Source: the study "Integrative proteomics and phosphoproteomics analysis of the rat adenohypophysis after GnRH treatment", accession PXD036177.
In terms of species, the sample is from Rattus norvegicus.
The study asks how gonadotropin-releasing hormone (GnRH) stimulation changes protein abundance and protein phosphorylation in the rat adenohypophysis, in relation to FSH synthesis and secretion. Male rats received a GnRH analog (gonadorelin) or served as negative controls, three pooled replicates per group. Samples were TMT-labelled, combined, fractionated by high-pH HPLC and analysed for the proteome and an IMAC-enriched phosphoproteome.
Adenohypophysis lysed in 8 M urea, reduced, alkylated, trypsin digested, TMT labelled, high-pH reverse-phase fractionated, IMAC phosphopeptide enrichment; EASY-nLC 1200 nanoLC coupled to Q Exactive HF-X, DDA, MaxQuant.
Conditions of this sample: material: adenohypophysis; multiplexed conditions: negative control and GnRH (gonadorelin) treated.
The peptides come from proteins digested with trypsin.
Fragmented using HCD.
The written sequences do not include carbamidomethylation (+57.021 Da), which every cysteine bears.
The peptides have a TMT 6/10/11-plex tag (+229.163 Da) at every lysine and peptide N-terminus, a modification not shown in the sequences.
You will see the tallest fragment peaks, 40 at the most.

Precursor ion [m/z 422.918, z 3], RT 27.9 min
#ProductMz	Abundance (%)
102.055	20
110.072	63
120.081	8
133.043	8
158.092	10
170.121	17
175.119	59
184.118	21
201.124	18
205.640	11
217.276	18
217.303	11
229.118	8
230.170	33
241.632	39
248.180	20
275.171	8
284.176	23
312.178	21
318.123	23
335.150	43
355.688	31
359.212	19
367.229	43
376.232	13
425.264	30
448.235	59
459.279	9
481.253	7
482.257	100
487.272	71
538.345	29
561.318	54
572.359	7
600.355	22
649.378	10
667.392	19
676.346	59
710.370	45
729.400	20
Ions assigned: 102.055 is immonium E | 110.072 is immonium H | 158.092 is y1-NH3 | 175.119 is y1 | 230.170 is cleaved tag | 312.178 is y2 | 359.212 is b1 | 425.264 is y3 | 459.279 is a2 | 487.272 is b2 | 538.345 is y4 | 572.359 is a3 | 600.355 is b3 | 649.378 is y5-H2O | 667.392 is y5 | 729.400 is b4
Peptide candidates:
- EQIELLHR, 0.99
Molecular formula: C53[13C]4H96N15[15N]O16
Bonds covered: 7 of 7
From protein: Nesprin-2 (Syne2, A0A8I5ZNW6)
Species: Rattus norvegicus
Order taken from the database: none